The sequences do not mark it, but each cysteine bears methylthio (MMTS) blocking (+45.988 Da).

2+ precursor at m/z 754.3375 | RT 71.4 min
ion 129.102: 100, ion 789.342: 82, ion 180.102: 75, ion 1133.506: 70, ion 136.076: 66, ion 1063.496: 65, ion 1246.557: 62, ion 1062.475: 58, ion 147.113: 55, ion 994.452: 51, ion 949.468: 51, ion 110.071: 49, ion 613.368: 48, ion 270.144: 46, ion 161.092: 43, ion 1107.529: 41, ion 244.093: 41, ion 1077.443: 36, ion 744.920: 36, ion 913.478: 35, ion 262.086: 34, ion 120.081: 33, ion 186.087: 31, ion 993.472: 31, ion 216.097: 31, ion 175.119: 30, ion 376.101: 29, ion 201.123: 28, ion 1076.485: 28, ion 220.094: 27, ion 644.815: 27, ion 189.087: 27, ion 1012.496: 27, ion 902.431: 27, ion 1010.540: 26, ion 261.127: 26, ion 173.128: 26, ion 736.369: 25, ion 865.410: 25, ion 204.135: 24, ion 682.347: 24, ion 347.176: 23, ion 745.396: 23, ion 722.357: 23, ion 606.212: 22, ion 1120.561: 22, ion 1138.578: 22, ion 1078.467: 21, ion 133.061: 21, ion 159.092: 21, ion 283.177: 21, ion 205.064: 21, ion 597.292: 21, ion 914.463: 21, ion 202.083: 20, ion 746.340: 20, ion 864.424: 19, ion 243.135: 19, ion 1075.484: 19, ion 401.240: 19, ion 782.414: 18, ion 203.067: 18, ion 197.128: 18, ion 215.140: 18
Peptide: GM(+15.99)GLACGQDPELVR
Reliability: very likely
Chemical formula: C60H102N18O21S3; Theoretical neutral mass: 1506.6629 Da; Matched intensity: 14%; Bonds covered: 7 of 13
Peak annotations:
* 175.12 = y1
* 205.06 = b2
* 262.09 = b3
* 613.37 = y5
* 913.48 = y8
* 1062.48 = y9
* 1133.51 = y10

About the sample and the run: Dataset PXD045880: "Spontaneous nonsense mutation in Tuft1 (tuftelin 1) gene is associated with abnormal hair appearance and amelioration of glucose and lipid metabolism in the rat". The sample under study is from Rattus norvegicus. Experimental condition: strain: BXH6 recombinant inbred; material: liver; genotype: Tuft1 nonsense mutant. Cleaved with trypsin. Note that the data were acquired on Orbitrap Exploris 480 with HCD fragmentation.